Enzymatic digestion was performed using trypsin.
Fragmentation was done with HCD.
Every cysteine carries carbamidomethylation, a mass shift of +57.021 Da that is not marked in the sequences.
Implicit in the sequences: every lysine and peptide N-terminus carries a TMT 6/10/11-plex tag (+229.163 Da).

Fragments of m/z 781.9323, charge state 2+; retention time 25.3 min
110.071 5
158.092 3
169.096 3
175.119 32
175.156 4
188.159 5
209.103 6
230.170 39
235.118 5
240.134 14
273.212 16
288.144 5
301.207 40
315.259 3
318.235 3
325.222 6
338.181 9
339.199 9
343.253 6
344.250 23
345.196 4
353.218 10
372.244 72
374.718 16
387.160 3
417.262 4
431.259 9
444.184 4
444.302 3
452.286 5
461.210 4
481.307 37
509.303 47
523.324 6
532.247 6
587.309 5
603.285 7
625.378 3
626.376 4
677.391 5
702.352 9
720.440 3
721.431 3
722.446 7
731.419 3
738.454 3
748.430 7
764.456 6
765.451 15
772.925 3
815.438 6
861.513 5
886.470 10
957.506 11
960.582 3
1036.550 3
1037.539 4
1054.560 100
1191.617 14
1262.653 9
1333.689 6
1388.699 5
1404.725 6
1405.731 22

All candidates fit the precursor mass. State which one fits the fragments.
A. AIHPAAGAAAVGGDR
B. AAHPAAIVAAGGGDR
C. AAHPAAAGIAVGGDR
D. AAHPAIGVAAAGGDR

B
Per candidate, the matched b and y ions number 3 for A, 19 for B, 12 for C and 10 for D.

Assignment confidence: high
Peak annotations:
H immonium 110.071
y1-NH3+ 158.092
int(PA) 169.096
y1+ 175.119
int(AH) 209.103
cleaved tag 230.170
int(HP) 235.118
int(PAA) 240.134
a1+ 273.212
b1+ 301.207
a2+ 344.250
int(PAAI) 353.218
b2+ 372.244
y4-NH3+ 387.160
b7++ 431.259
y5-NH3+ 444.184
int(PAAIV) 452.286
y5+ 461.210
a3+ 481.307
b3+ 509.303
int(PAAIVA) 523.324
y6+ 532.247
y13-H2O++ 587.309
y7+ 603.285
b5+ 677.391
y8+ 702.352
b6+ 748.430
precursor-H2O++ 772.925
y9+ 815.438
b7+ 861.513
y10+ 886.470
y11+ 957.506
b8+ 960.582
y12-H2O+ 1036.550
y12-NH3+ 1037.539
y12+ 1054.560
y13+ 1191.617
y14+ 1262.653